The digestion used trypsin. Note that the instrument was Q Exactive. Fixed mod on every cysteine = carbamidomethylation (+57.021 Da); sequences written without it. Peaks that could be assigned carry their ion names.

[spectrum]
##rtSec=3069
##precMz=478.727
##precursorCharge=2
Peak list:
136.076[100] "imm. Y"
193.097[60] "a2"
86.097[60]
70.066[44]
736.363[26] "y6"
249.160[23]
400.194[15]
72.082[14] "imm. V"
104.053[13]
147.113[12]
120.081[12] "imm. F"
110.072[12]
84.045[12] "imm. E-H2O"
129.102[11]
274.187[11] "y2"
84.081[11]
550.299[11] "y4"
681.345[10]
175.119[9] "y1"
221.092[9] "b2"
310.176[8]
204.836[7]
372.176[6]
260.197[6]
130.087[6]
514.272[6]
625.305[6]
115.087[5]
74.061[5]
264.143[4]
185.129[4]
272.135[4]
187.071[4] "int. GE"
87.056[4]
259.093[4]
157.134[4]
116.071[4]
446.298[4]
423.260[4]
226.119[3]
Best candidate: GYGEFEVR
Estimated confidence: fairly high, 95%
Modifications: none
Calculated monoisotopic mass: 955.4399 Da
Cleavages seen: 4 of 7
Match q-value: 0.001
Stretches of unproven order: G1-Y2, G3-E4, F5-E6